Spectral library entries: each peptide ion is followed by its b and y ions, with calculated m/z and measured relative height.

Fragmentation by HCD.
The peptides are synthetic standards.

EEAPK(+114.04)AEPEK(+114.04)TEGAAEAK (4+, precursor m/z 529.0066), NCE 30
  (147.113, 6) "y1"
  (218.150, 15) "y2"
  (259.092, 6) "b2"
  (330.130, 2) "b3"
  (347.193, 3) "y3"
  (415.542, 5) "y11 3+"
  (418.230, 10) "y4"
  (489.267, 5) "y5"
  (509.762, 5) "y9 2+"
  (546.288, 23) "y6"
  (574.283, 2) "y10 2+"
  (595.299, 4) "y15 3+"
  (618.978, 2) "y16 3+"
  (622.810, 100) "y11 2+"
  (656.304, 1) "b17 3+"
  (669.320, 2) "b5"
  (675.331, 11) "y7"
  (740.357, 1) "b6"
  (776.378, 13) "y8"
  (869.400, 2) "b7"
  (1018.516, 4) "y9"

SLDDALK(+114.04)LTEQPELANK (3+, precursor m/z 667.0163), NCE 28
  (147.113, 4) "y1"
  (201.123, 35) "b2"
  (261.156, 12) "y2"
  (316.150, 11) "b3"
  (332.193, 14) "y3"
  (336.190, 22) "y6 2+"
  (400.219, 1) "y7 2+"
  (431.177, 6) "b4"
  (445.277, 11) "y4"
  (464.740, 1) "y8 2+"
  (502.214, 10) "b5"
  (515.264, 2) "y9 2+"
  (536.288, 2) "b9 2+"
  (571.806, 3) "y10 2+"
  (574.320, 5) "y5"
  (600.809, 2) "b10 2+"
  (615.298, 8) "b6"
  (664.838, 2) "b11 2+"
  (671.372, 100) "y6"
  (692.875, 27) "y11 2+"
  (749.417, 20) "y12 2+"
  (784.936, 8) "y13 2+"
  (799.431, 16) "y7"
  (834.428, 3) "b14 2+"
  (842.449, 8) "y14 2+"
  (857.436, 11) "b7"
  (899.963, 41) "y15 2+"
  (928.473, 22) "y8"
  (956.505, 1) "y16 2+"
  (970.520, 7) "b8"
  (1029.521, 31) "y9"
  (1071.568, 5) "b9"
  (1142.605, 25) "y10"
  (1200.611, 3) "b10"
  (1328.669, 2) "b11"
  (1384.743, 5) "y11"

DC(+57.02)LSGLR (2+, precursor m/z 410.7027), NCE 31
  (175.119, 21) "y1"
  (276.065, 41) "b2"
  (288.203, 3) "y2"
  (345.224, 22) "y3"
  (353.189, 1) "y6 2+"
  (389.149, 2) "b3"
  (432.257, 100) "y4"
  (545.341, 94) "y5"
  (705.371, 3) "y6"

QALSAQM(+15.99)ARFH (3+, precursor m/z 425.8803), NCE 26
  (156.077, 91) "y1"
  (200.103, 10) "b2"
  (303.145, 5) "y2"
  (313.187, 3) "b3"
  (339.163, 5) "y5 2+"
  (403.192, 17) "y6 2+"
  (438.711, 41) "y7 2+"
  (459.246, 7) "y3"
  (482.227, 100) "y8 2+"
  (530.283, 19) "y4"
  (538.769, 26) "y9 2+"
  (560.782, 4) "b10 2+"
  (574.287, 5) "y10 2+"
  (677.319, 17) "y5"
  (805.377, 5) "y6"
  (876.414, 3) "y7"
  (963.447, 2) "y8"

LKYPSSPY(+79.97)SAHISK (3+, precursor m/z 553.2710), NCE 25
  (147.113, 2) "y1"
  (234.145, 6) "y2"
  (242.186, 26) "b2"
  (347.229, 3) "y3"
  (405.250, 19) "b3"
  (484.288, 3) "y4"
  (491.723, 39) "y8 2+"
  (535.239, 10) "y9 2+"
  (552.244, 2) "b9 2+"
  (578.755, 5) "y10 2+"
  (627.282, 71) "y11 2+"
  (642.357, 3) "y6"
  (656.292, 2) "b11 2+"
  (676.366, 6) "b6"
  (708.813, 100) "y12 2+"
  (772.861, 10) "y13 2+"
  (885.387, 2) "y7"
  (982.439, 13) "y8"
  (1069.471, 4) "y9"
  (1156.503, 4) "y10"

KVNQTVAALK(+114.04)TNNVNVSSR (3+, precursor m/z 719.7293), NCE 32
  (175.119, 9) "y1"
  (228.171, 4) "b2"
  (262.151, 7) "y2"
  (335.698, 3) "b6 2+"
  (342.214, 3) "b3"
  (349.183, 34) "y3"
  (371.216, 3) "b7 2+"
  (448.251, 17) "y4"
  (470.272, 4) "b4"
  (562.294, 78) "y5"
  (571.320, 8) "b5"
  (584.346, 3) "b10 2+"
  (616.821, 11) "y10 2+"
  (634.870, 4) "b11 2+"
  (661.363, 41) "y6"
  (670.388, 18) "b6"
  (673.363, 5) "y11 2+"
  (708.881, 3) "y12 2+"
  (741.425, 24) "b7"
  (748.913, 1) "b13 2+"
  (775.406, 42) "y7"
  (798.447, 3) "b14 2+"
  (812.462, 44) "b8"
  (889.449, 58) "y8"
  (925.547, 41) "b9"
  (965.509, 2) "y17 2+"
  (990.496, 100) "y9"
  (1167.684, 4) "b10"
  (1232.634, 18) "y10"
  (1345.718, 6) "y11"
  (1416.755, 4) "y12"
  (1487.792, 3) "y13"

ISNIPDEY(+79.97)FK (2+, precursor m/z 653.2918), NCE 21
  (201.123, 4) "b2"
  (315.166, 25) "b3"
  (428.250, 31) "b4"
  (439.670, 2) "y6 2+"
  (553.234, 6) "y8 2+"
  (596.750, 5) "y9 2+"
  (666.253, 1) "y4"
  (781.280, 2) "y5"
  (878.333, 100) "y6"
  (991.417, 6) "y7"
  (1105.460, 6) "y8"
  (1192.492, 4) "y9"

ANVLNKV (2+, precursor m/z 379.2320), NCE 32
  (118.086, 8) "y1"
  (186.087, 100) "b2"
  (237.158, 1) "y4 2+"
  (246.181, 47) "y2"
  (285.156, 12) "b3"
  (360.224, 54) "y3"
  (473.308, 41) "y4"
  (572.377, 18) "y5"
  (686.420, 5) "y6"

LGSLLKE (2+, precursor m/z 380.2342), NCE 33
  (148.060, 13) "y1"
  (171.113, 32) "b2"
  (258.145, 54) "b3"
  (276.155, 100) "y2"
  (371.229, 19) "b4"
  (389.239, 31) "y3"
  (484.313, 4) "b5"
  (502.324, 16) "y4"
  (589.356, 14) "y5"
  (646.377, 43) "y6"

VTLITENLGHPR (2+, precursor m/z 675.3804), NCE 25
  (175.119, 6) "y1"
  (201.123, 16) "b2"
  (272.172, 55) "y2"
  (314.207, 23) "b3"
  (409.231, 16) "y3"
  (427.292, 11) "b4"
  (462.238, 7) "y8 2+"
  (466.252, 18) "y4"
  (518.780, 20) "y9 2+"
  (528.339, 5) "b5"
  (575.322, 41) "y10 2+"
  (579.336, 9) "y5"
  (625.846, 24) "y11 2+"
  (657.382, 6) "b6"
  (693.379, 19) "y6"
  (771.425, 4) "b7"
  (822.422, 27) "y7"
  (884.509, 4) "b8"
  (923.469, 100) "y8"
  (1036.553, 36) "y9"
  (1078.589, 31) "b10"
  (1149.637, 17) "y10"